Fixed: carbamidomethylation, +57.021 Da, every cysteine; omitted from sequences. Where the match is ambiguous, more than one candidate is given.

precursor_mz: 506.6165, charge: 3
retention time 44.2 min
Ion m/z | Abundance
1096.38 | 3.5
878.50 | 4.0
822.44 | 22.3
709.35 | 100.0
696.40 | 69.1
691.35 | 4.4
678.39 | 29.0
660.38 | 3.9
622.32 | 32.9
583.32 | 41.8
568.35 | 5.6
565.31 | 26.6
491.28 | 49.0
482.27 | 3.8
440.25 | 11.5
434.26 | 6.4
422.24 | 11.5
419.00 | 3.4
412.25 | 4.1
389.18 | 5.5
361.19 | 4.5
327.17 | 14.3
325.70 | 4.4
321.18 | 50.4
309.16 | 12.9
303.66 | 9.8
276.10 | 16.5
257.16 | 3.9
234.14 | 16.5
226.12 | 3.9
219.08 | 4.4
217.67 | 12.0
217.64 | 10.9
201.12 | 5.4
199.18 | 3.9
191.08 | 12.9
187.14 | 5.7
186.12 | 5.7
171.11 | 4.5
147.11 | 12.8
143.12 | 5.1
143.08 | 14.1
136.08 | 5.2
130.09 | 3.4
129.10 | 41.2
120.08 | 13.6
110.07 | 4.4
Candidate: AGKPAGTLISMGISSK
Est. probability: 0.99
Other possibilities: -
PTMs: none | Molecular formula: C65H116N18O21S | Theoretical neutral mass: 1516.8283 Da | Precursor error: -0.4 ppm | Backbone bonds with an ion: 10 of 15 | Species: Streptococcus mutans | Observed mass: 1516.828 Da | Residues whose order the peaks leave open: A1-G6
Identified fragments: 120.08 b3-H2O(2+), 129.10 y1-H2O, 130.09 y1-NH3, 143.12 int GI-CO, 147.11 y1, 171.11 int GI, 186.12 int GK, 191.08 int SM-CO, 201.12 int IS, 219.08 int SM, 226.12 int PAG, 234.14 y2, 276.10 int SMG, 321.18 y3, 327.17 int PAGT, 389.18 int ISMG, 434.26 y4, 440.25 b10-NH3(2+), 482.27 b6, 491.28 y5, 565.31 b7-H2O, 583.32 b7, 622.32 y6, 678.39 b8-H2O, 691.35 y7-H2O, 696.40 b8, 709.35 y7, 822.44 y8, 878.50 b10-H2O

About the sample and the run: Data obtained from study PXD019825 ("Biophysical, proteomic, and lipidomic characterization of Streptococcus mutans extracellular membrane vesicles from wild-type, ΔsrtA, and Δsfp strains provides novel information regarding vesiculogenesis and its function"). Species sampled: Streptococcus mutans serotype C. Enzyme used for proteolysis: trypsin. MS used: Q Exactive HF.